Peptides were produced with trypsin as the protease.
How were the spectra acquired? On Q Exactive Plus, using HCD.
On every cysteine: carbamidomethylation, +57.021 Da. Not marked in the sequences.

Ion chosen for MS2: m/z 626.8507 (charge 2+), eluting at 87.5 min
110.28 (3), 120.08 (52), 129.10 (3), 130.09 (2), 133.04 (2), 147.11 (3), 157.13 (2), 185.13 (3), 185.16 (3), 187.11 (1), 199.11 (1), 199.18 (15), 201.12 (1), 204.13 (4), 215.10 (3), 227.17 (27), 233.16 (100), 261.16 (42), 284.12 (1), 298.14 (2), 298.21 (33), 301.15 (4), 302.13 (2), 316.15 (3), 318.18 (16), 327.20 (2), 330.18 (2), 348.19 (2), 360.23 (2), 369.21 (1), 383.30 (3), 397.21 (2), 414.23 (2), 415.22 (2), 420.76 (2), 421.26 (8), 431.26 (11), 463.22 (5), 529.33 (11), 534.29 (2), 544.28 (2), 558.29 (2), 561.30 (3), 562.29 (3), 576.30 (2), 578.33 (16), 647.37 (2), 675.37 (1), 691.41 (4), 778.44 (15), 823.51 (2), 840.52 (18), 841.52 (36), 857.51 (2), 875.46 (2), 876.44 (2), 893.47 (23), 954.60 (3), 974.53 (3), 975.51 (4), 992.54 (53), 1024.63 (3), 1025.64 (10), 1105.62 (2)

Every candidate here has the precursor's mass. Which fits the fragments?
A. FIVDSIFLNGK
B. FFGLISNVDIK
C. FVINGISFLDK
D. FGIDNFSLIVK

Option: A; peptide: FIVDSIFLNGK.

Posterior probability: 99%
Ion assignments: immonium F at 120.08, y1-H2O at 129.10, y1-NH3 at 130.09, y1 at 147.11, y2-NH3 at 187.11, int(SI) at 201.12, y2 at 204.13, int(VD) at 215.10, a2 at 233.16, b2 at 261.16, int(VDS-H2O) at 284.12, int(DSI-H2O) at 298.14, y3-NH3 at 301.15, int(VDS) at 302.13, int(DSI) at 316.15, y3 at 318.18, int(SIF-H2O) at 330.18, int(SIF) at 348.19, b3 at 360.23, y4-NH3 at 414.23, int(IVDS) at 415.22, y4 at 431.26, int(DSIF) at 463.22, a5 at 534.29, b5-H2O at 544.28, y5-NH3 at 561.30, b5 at 562.29, y5 at 578.33, a6 at 647.37, b6 at 675.37, y6 at 691.41, y7 at 778.44, y8-H2O at 875.46, y8-NH3 at 876.44, y8 at 893.47, y9-H2O at 974.53, y9-NH3 at 975.51, y9 at 992.54, y10 at 1105.62
Another precursor seems to contribute: ILALPTLPATLK [z=2] - b2 at 227.17, b3 at 298.21, y5 at 529.33, y8 at 840.52, y10 at 1024.63